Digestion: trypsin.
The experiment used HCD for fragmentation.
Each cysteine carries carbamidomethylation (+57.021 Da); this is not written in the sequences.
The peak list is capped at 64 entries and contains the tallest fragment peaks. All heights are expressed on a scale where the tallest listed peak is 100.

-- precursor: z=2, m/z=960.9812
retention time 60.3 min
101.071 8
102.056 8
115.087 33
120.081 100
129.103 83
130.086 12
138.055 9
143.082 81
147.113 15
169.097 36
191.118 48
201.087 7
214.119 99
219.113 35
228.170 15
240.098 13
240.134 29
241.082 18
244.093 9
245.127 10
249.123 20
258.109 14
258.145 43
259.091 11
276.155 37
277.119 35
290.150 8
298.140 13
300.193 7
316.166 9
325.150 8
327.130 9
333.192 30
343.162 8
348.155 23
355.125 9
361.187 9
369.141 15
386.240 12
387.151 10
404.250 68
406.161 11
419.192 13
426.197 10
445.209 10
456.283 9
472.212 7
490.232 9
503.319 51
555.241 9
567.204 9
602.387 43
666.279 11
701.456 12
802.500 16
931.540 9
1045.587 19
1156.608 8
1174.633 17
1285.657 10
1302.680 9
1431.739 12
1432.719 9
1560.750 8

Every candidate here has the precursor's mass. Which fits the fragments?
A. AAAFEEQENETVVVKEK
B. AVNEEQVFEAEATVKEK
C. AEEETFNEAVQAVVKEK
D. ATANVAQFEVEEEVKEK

Best fit: A
Matches among the b and y ions: 16 for A, 4 for B, 6 for C and 4 for D.

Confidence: 99%
Peak labels: 101.07 = immonium Q, 102.06 = immonium E, 115.09 = a2, 120.08 = immonium F, 129.10 = y1-H2O, 130.09 = y1-NH3, 143.08 = b2, 147.11 = y1, 191.12 = int AF-CO, 214.12 = b3, 219.11 = int AF, 228.17 = int VK, 240.10 = int EQ-H2O, 241.08 = int EE-H2O, 244.09 = int EN, 249.12 = int FE-CO, 258.11 = int EQ, 258.15 = y2-H2O, 259.09 = int EE, 276.16 = y2, 277.12 = int FE, 290.15 = int AAF, 300.19 = int TVV, 333.19 = a4, 348.16 = int AFE, 361.19 = b4, 369.14 = int EEQ-H2O, 386.24 = y3-H2O, 387.15 = int EEQ, 404.25 = y3, 406.16 = int FEE, 419.19 = int AAFE, 456.28 = int VVKE, 490.23 = b5, 503.32 = y4, 602.39 = y5, 701.46 = y6, 802.50 = y7, 931.54 = y8, 1045.59 = y9, 1174.63 = y10, 1285.66 = y11-NH3, 1302.68 = y11, 1431.74 = y12